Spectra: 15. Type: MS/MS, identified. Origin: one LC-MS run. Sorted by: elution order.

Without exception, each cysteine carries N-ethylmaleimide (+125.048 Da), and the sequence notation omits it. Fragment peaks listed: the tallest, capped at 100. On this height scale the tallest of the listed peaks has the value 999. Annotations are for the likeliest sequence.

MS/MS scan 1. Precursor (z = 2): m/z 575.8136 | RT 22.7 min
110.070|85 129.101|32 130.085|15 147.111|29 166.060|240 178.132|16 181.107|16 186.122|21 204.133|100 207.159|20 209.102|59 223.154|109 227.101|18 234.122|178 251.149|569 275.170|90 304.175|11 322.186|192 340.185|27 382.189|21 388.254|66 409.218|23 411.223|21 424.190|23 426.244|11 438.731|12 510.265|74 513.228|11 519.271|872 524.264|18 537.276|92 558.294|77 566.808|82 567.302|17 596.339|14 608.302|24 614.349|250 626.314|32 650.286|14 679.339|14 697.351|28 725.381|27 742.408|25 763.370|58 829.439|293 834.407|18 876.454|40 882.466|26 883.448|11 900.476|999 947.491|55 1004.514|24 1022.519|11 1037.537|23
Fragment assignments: y1 +K = 147.11, y2 +G = 204.13, y3 +A = 275.17, y4 +L = 388.25, y6 +PE = 614.35, y7 +Q = 742.41, y8 +S = 829.44, y9 +A = 900.48, y10 +H = 1037.54, y10^2+ = 519.27, b2 +IH = 251.15, b3 +A = 322.19, b4 +S = 409.22, b5 +Q = 537.28, b7 +PE = 763.37, b7^2+ = 382.19, b8 +L = 876.45, b8^2+ = 438.73, b9 +A = 947.49, b10 +G = 1004.51, y1-H2O = 129.10, y1-NH3 = 130.09, y2-H2O = 186.12, y6-H2O = 596.34, y7-NH3 = 725.38, y9-H2O = 882.47, y9-NH3 = 883.45, y10-H2O^2+ = 510.27, b3-H2O = 304.18, a2 = 223.15, prec-H2O^2+ = 566.81, prec-NH3^2+ = 567.30, HA-CO internal = 181.11, HA internal = 209.10, PE internal = 227.10, PEL internal = 340.19, PELA internal = 411.22, HASQ internal = 424.19, immonium H = 110.07
First choice: IHASQPELAGK (0.99)
Cleavages seen: 9 of 10

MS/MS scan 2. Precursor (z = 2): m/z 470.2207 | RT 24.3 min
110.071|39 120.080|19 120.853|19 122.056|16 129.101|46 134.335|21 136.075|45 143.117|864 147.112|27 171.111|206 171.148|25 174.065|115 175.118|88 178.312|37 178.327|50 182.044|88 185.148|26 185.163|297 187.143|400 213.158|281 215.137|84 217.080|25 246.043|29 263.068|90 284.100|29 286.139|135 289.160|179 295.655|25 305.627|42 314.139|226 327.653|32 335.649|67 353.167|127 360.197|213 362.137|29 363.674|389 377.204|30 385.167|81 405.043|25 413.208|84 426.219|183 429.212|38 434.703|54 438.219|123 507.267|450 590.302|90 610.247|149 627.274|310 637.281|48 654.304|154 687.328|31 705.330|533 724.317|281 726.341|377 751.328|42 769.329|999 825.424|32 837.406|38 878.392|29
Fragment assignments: y1 +R = 175.12, y2 +N = 289.16, y3 +A = 360.20, y4 +F = 507.27, y5 +M(+15.99) = 654.30, y5^2+ = 327.65, y6 +D = 769.33, y6^2+ = 385.17, y7^2+ +V = 434.70, b2 +AV = 171.11, b3 +D = 286.14, y5-CH4SO = 590.30, y5-NH3 = 637.28, y5-CH4SO^2+ = 295.66, y6-CH4SO = 705.33, y6-H2O = 751.33, y6-CH4SO^2+ = 353.17, a2 = 143.12, prec-CH4SO^2+ = 438.22, DM(+15.99) internal = 263.07, VDM(+15.99) internal = 362.14, immonium F = 120.08
First choice: AVDM(+15.99)FANR (0.99)
Cleavages seen: 7 of 7
Protein's organism: Rhodotorula toruloides

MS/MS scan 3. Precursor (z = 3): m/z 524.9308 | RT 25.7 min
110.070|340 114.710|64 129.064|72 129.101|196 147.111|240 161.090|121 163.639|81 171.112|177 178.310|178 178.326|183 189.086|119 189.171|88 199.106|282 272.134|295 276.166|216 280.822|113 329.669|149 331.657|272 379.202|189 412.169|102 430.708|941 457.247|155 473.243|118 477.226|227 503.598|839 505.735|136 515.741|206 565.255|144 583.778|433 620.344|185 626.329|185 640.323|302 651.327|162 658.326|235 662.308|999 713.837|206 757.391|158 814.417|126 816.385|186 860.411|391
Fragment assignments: y1 +K = 147.11, y6 = 620.34, y7 +H = 757.39, y7^2+ = 379.20, y13^2+ = 651.33, b2 +RD = 272.13, b8 = 816.39, b9^2+ +H = 477.23, b10^2+ +G = 505.74, b13^2+ +LGV = 640.32, b14^2+ +M(+15.99) = 713.84, y1-H2O = 129.10, prec-CH4SO^3+ = 503.60, immonium H = 110.07
First choice: RDGSISAEHGLGVM(+15.99)K (0.90)
Cleavages seen: 6 of 14
Protein's organism: Rhodotorula toruloides

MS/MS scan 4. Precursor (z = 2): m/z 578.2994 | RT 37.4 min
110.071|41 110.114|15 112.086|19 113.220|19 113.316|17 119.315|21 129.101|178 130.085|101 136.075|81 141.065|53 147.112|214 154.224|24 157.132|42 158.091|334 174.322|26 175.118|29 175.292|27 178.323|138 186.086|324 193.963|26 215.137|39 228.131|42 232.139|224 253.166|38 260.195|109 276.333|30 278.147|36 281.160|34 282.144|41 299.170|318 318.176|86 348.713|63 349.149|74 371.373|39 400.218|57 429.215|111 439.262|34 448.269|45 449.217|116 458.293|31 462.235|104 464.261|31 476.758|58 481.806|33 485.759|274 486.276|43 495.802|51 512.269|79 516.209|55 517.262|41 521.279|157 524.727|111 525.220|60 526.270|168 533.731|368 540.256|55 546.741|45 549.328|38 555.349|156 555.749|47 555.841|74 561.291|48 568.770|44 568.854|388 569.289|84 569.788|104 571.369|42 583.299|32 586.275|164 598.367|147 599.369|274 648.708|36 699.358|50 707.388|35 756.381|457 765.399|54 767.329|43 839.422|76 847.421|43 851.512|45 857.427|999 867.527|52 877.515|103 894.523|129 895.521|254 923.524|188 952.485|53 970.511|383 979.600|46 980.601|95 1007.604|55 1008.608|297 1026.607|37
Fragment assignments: y1 +K = 147.11, y4 +GGG = 318.18, y5 +M = 449.22, y6 +H = 586.28, y7 +L = 699.36, y8 +G = 756.38, y9 +T = 857.43, y9^2+ = 429.22, y10 +L = 970.51, y10^2+ = 485.76, y11^2+ +A = 521.28, b2 +NA = 186.09, b3 +L = 299.17, b4 +T = 400.22, b7 +GLH = 707.39, y1-H2O = 129.10, y1-NH3 = 130.09, y9-H2O = 839.42, y10-H2O^2+ = 476.76, y11-H2O^2+ = 512.27, b3-H2O = 281.16, b3-NH3 = 282.14, a2 = 158.09, prec-H2O^2+ = 569.29, prec-NH3^2+ = 569.79, LT internal = 215.14, immonium H = 110.07
First choice: NALTGLHMGGGK (0.99)
Cleavages seen: 9 of 11

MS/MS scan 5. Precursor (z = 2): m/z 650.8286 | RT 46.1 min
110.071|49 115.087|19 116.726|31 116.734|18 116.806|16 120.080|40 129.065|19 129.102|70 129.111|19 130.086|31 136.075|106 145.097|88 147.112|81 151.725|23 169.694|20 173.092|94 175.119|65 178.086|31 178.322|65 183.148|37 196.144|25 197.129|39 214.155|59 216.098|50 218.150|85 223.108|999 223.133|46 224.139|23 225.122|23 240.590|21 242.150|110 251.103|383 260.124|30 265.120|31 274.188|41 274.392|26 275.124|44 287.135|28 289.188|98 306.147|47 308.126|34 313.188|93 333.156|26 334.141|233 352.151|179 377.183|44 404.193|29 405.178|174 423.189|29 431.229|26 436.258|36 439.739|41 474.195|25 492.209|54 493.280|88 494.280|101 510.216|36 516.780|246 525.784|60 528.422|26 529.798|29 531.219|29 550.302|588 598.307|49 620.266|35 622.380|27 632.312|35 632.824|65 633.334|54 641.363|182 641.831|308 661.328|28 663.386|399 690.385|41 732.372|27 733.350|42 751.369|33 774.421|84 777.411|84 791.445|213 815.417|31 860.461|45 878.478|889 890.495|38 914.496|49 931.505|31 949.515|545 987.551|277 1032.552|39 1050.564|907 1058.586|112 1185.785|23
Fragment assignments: y1 +K = 147.11, y2 +A = 218.15, y3 +A = 289.19, y4 +F = 436.26, y5 +G = 493.28, y6 +G = 550.30, y7 +L = 663.39, y8 +Q = 791.45, y9 +S = 878.48, y9^2+ = 439.74, y10 +A = 949.52, y11 +T = 1050.56, y11^2+ = 525.78, b2 +SY = 251.10, b3 +T = 352.15, b4 +A = 423.19, b5 +S = 510.22, b7 +QL = 751.37, y1-H2O = 129.10, y1-NH3 = 130.09, y8-NH3 = 774.42, y9-H2O = 860.46, y9-NH3^2+ = 431.23, y10-H2O = 931.51, y11-H2O = 1032.55, y11-H2O^2+ = 516.78, y12-H2O^2+ = 598.31, b3-H2O = 334.14, b4-H2O = 405.18, b5-H2O = 492.21, b6-H2O = 620.27, b7-H2O = 733.35, a2 = 223.11, prec-H2O^2+ = 641.83, TA-CO internal = 145.10, TA internal = 173.09, QL-CO internal = 214.16, SQ internal = 216.10, QL internal = 242.15, TAS internal = 260.12, YT internal = 265.12, ASQ internal = 287.14, GGFA internal = 333.16, immonium F = 120.08, immonium Y = 136.08
First choice: SYTASQLGGFAAK (0.99)
Cleavages seen: 11 of 12

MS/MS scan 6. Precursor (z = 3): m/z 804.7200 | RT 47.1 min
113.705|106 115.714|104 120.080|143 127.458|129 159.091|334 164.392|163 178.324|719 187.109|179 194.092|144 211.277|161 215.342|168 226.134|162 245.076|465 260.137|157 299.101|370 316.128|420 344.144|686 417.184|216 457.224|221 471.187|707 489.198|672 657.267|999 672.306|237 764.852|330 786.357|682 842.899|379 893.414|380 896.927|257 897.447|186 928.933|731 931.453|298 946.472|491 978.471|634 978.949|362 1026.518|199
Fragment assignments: y7 = 931.45, y10^2+ +HQM(+15.99) = 672.31, y12^2+ +GQ = 764.85, y14^2+ +GV = 842.90, y15^2+ +T = 893.41, y16^2+ +A = 928.93, y17^2+ +V = 978.47, b2 +ED = 245.08, b3 +V = 344.14, b4 +I = 457.22, y17-CH4SO^2+ = 946.47, b17-NH3^2+ = 896.93, immonium W = 159.09
First choice: EDVIVATGVGQHQM(+15.99)WAAQHYR (0.90)
Cleavages seen: 9 of 20

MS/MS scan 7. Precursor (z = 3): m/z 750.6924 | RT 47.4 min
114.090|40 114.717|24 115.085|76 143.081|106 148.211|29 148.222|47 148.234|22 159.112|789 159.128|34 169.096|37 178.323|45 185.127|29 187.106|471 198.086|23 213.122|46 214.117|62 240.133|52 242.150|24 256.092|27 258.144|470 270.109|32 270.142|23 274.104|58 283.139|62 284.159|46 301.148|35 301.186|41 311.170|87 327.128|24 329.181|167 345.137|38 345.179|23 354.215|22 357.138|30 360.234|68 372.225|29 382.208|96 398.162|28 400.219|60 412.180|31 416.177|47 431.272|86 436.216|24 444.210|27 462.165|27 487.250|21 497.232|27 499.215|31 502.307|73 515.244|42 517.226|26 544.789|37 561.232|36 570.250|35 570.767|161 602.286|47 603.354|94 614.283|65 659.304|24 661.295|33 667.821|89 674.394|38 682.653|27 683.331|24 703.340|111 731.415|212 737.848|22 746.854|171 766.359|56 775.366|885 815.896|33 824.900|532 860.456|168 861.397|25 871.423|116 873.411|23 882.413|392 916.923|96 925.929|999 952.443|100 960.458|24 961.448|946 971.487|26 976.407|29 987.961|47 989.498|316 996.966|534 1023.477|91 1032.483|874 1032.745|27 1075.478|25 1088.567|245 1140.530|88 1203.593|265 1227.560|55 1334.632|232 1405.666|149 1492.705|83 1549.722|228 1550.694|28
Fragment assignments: y3 +GRK = 360.23, y4 +A = 431.27, y5 +A = 502.31, y6 +T = 603.35, y7 +A = 674.39, y8 +G = 731.42, y9 +E = 860.46, y10 +E = 989.50, y11 +V = 1088.57, y11^2+ = 544.79, y12 +D = 1203.59, y13 +M = 1334.63, y13^2+ = 667.82, y14 +A = 1405.67, y14^2+ = 703.34, y15 +S = 1492.71, y15^2+ = 746.85, y16 +G = 1549.72, y16^2+ = 775.37, y17^2+ +V = 824.90, y18^2+ +D = 882.41, y19^2+ +S = 925.93, y20^2+ +A = 961.45, y21^2+ +A = 996.97, y22^2+ +A = 1032.48, b2 +SV = 187.11, b3 +A = 258.14, b4 +A = 329.18, b5 +A = 400.22, b6 +S = 487.25, y10-H2O = 971.49, y13-NH3^2+ = 659.30, y15-H2O^2+ = 737.85, y16-H2O^2+ = 766.36, y17-H2O^2+ = 815.90, y18-H2O^2+ = 873.41, y19-H2O^2+ = 916.92, y20-H2O^2+ = 952.44, y21-H2O^2+ = 987.96, y22-H2O^2+ = 1023.48, b2-H2O = 169.10, b3-H2O = 240.13, b4-H2O = 311.17, b5-H2O = 382.21, b8-H2O = 683.33, a2 = 159.11, a4 = 301.19, a5 = 372.23, AA-CO internal = 115.09, AA internal = 143.08, AAA internal = 214.12, VAA internal = 242.15, ASD-H2O internal = 256.09, ASD internal = 274.10, AAAS internal = 301.15, AASD internal = 345.14
First choice: SVAAASDVGSAMDVEEGATAAGRK (0.99)
Cleavages seen: 20 of 23

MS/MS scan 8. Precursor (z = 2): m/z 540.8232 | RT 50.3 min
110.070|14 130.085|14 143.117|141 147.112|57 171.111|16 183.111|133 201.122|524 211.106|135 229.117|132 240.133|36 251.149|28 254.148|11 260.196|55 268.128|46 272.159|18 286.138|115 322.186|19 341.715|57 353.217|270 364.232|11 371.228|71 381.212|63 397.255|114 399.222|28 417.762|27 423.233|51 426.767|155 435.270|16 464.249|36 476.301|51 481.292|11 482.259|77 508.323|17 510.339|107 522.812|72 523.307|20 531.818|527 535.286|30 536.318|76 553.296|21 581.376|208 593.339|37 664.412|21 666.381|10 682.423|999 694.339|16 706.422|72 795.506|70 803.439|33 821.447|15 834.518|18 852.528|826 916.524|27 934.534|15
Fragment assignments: y1 +K = 147.11, y2 +I = 260.20, y3 +H = 397.26, y4 +L = 510.34, y5 +A = 581.38, y6 +T = 682.42, y6^2+ = 341.72, y7 +I = 795.51, y8 +G = 852.53, y8^2+ = 426.77, y9^2+ +V = 476.30, b2 +EV = 229.12, b3 +G = 286.14, b4 +I = 399.22, b8 = 821.45, b9 +I = 934.53, y1-NH3 = 130.09, y6-H2O = 664.41, y8-H2O = 834.52, y8-H2O^2+ = 417.76, b2-H2O = 211.11, b3-H2O = 268.13, b4-H2O = 381.21, b5-H2O = 482.26, b6-H2O = 553.30, b7-H2O = 666.38, b8-H2O = 803.44, b9-H2O = 916.52, a2 = 201.12, a4 = 371.23, prec-H2O^2+ = 531.82, GI-CO internal = 143.12, GI internal = 171.11, LH internal = 251.15, GIT-H2O internal = 254.15, GIT internal = 272.16, ALH internal = 322.19, LHI internal = 364.23, TALH internal = 423.23, ALHI internal = 435.27, immonium H = 110.07
First choice: EVGITALHIK (0.99)
Cleavages seen: 9 of 9

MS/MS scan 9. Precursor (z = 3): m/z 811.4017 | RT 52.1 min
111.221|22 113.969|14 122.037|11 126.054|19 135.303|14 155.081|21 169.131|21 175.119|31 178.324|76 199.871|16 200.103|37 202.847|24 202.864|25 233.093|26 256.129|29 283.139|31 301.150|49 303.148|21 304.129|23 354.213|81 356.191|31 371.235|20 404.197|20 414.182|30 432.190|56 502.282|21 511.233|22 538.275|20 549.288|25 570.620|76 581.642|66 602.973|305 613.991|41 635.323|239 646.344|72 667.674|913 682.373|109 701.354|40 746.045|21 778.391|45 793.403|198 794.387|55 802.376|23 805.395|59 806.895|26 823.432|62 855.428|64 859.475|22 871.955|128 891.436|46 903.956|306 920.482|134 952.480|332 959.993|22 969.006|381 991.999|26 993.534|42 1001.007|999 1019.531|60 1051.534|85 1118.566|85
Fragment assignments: y1 +R = 175.12, y16^2+ = 806.90, y17^2+ +P = 855.43, y18^2+ +P = 903.96, y19^2+ +P = 952.48, y20^2+ +P = 1001.01, y21^2+ +T = 1051.53, b3 +GAA = 200.10, b5 +MT = 432.19, y17-CH4SO^2+ = 823.43, y18-CH4SO^2+ = 871.96, y19-CH4SO^2+ = 920.48, y20-CH4SO^2+ = 969.01, y20-H2O^2+ = 992.00, y21-CH4SO^2+ = 1019.53, b5-H2O = 414.18, b6-H2O = 511.23, a5 = 404.20, prec-H2O^3+ = 805.40, PSA internal = 256.13, PQG internal = 283.14
First choice: GAAMTPPPPPQGAAFPRPPSAGGM(+15.99)R (0.90)
Cleavages seen: 8 of 24
Protein's organism: Rhodotorula toruloides

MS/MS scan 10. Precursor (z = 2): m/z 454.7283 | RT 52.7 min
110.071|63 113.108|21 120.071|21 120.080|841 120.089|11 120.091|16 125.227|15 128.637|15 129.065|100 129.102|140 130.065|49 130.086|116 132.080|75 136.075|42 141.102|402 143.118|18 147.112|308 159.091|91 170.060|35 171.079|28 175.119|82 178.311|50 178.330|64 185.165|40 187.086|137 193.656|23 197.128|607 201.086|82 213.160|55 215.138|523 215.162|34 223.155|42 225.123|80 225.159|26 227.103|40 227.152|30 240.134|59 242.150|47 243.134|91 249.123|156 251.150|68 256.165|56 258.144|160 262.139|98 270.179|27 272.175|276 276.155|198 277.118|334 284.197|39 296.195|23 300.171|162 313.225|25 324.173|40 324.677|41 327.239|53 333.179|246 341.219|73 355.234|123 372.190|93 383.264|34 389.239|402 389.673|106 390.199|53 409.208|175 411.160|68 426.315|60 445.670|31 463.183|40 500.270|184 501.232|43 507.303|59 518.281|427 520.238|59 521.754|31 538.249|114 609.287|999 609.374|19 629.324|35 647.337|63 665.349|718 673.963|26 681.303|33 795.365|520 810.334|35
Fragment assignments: y1 +K = 147.11, y2 +D = 262.14, y3 +F = 409.21, y4 +E = 538.25, y5 +A = 609.29, y6 +W = 795.37, b2 +LW = 300.17, y1-H2O = 129.10, y1-NH3 = 130.09, y4-H2O = 520.24, y6-NH3^2+ = 389.67, a2 = 272.18, AEFD internal = 463.18, immonium F = 120.08, immonium W = 159.09
First choice: LWAEFDK (0.99)
Cleavages seen: 6 of 6

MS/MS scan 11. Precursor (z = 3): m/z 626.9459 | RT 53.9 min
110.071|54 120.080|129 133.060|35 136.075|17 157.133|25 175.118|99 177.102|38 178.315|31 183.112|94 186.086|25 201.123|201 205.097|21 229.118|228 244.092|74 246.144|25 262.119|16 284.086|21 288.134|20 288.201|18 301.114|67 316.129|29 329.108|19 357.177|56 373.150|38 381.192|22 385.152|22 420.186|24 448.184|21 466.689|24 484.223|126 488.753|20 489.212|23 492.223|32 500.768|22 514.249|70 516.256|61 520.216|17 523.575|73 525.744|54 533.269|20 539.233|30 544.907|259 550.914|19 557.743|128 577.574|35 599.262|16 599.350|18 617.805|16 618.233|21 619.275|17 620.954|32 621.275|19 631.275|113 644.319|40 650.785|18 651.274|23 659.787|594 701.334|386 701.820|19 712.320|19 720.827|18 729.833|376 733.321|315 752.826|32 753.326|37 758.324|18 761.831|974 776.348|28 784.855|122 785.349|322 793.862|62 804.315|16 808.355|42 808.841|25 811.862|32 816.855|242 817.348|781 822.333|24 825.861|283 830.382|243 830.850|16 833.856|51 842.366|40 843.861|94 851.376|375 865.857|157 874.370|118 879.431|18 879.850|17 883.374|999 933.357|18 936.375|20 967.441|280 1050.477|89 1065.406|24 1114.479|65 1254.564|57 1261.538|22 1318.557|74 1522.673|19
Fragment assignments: y1 +R = 175.12, y2 +I = 288.20, y3 +C = 516.26, y4 +Q = 644.32, y5 +G = 701.33, y6 +E = 830.38, y7 +H = 967.44, y7^2+ = 484.22, y8 +M(+15.99) = 1114.48, y8^2+ = 557.74, y9 +F = 1261.54, y9^2+ = 631.28, y10 +G = 1318.56, y10^2+ = 659.79, y11^2+ +F = 733.32, y12 +G = 1522.67, y12^2+ = 761.83, y13^2+ +Q = 825.86, y14^2+ +D = 883.37, b2 +ID = 229.12, b3 +Q = 357.18, y8-CH4SO = 1050.48, y8-CH4SO^2+ = 525.74, y10-CH4SO = 1254.56, y10-H2O^2+ = 650.79, y10-NH3^2+ = 651.27, y12-CH4SO^2+ = 729.83, y12-H2O^2+ = 752.83, y12-NH3^2+ = 753.33, y13-CH4SO^2+ = 793.86, y13-H2O^2+ = 816.86, y13-NH3^2+ = 817.35, y14-CH4SO^2+ = 851.38, y14-H2O^2+ = 874.37, b14-H2O^2+ = 843.86, a2 = 201.12, prec-NH3^3+ = 621.28, GF-CO internal = 177.10, QG internal = 186.09, GF internal = 205.10, DQ internal = 244.09, GFG internal = 262.12, DQG internal = 301.11, DQGF internal = 448.18, immonium H = 110.07, immonium F = 120.08
First choice: IDQGFGFM(+15.99)HEGQCIR (0.99)
Cleavages seen: 14 of 14

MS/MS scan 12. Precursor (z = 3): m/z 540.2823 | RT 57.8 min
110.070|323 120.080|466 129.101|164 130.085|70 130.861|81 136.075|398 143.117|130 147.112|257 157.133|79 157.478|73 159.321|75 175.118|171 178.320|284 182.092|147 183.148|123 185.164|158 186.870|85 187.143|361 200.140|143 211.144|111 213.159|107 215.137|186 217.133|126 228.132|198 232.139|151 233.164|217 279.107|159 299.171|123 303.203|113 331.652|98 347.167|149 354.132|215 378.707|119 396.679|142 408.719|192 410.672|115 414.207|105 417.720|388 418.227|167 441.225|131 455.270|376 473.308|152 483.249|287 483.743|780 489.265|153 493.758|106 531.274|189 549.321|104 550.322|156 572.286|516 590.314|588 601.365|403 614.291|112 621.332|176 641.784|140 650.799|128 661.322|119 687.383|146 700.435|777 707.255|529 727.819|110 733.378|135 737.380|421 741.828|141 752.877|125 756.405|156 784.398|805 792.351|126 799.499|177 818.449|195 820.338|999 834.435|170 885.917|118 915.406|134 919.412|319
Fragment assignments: y1 +K = 147.11, y4 +INV = 473.31, y5 +Q = 601.37, y6 +V = 700.44, y7 +V = 799.50, b6 = 707.26, b6^2+ = 354.13, b7 +L = 820.34, b7^2+ = 410.67, b8 +V = 919.41, y1-H2O = 129.10, y1-NH3 = 130.09, immonium H = 110.07
First choice: HHEMGDLVVQINVK (0.90)
Cleavages seen: 6 of 13

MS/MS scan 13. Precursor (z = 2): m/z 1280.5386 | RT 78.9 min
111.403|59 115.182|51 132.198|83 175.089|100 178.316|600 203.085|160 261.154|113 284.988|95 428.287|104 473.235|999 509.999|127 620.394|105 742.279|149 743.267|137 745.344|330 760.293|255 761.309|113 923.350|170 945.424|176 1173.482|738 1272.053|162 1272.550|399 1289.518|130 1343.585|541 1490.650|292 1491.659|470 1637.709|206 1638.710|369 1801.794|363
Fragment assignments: y2 +NK = 261.15, y4 +PD = 473.24, y7 +GSQ = 745.34, y9 +AE = 945.42, y10 +C = 1173.48, y11 +V = 1272.55, y12 +A = 1343.59, y13 +F = 1490.65, y14 +F = 1637.71, b2 +AM = 203.09, b7 = 760.29, b8 +Y = 923.35, b7-H2O = 742.28, b7-NH3 = 743.27, a2 = 175.09, y13 isotope = 1491.66, y14 isotope = 1638.71
First choice: AMADDQQYFFAVCAEGSQPDNK (0.99)
Cleavages seen: 11 of 21
Protein's organism: Rhodotorula toruloides

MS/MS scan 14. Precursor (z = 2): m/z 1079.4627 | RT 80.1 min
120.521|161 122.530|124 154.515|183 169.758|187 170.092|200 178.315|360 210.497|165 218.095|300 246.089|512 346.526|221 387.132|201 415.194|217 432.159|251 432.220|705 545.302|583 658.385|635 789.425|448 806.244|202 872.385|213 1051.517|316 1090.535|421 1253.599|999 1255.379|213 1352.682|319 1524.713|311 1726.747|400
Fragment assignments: y4 = 432.22, y5 +L = 545.30, y6 +L = 658.39, y7 +M = 789.43, y9 +DW = 1090.54, y10 +Y = 1253.60, y11 +V = 1352.68, y13 +DG = 1524.71, y15 +SD = 1726.75, b2 +NM = 246.09, b4 +GE = 432.16, y4-NH3 = 415.19, a2 = 218.10
First choice: NMGESDDGVYDWMLLNNGK (0.99)
Cleavages seen: 10 of 18

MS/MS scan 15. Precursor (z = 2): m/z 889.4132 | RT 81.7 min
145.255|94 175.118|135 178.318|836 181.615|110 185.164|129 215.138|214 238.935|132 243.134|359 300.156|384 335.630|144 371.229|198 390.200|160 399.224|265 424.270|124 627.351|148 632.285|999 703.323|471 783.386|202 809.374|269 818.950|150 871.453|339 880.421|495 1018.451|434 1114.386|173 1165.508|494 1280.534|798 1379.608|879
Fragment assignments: y1 +R = 175.12, y5 = 632.29, y6 +A = 703.32, y8 +EW = 1018.45, y9 +F = 1165.51, y10 +D = 1280.53, y11 +V = 1379.61, b2 +IE = 243.13, b3 +G = 300.16, b4 +V = 399.22, a2 = 215.14, a4 = 371.23, prec-H2O^2+ = 880.42
First choice: IEGVVDFEWAPMNDR (0.99)
Cleavages seen: 9 of 14
Protein's organism: Rhodotorula toruloides

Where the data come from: Organisms in this study: Yarrowia lipolytica and Rhodotorula toruloides. Sample conditions: strain: IFO0880; material: cells; method: label-free data-dependent acquisition, Orbitrap Fusion Lumos. Protease for the digest: trypsin. Note that fragmentation was by HCD.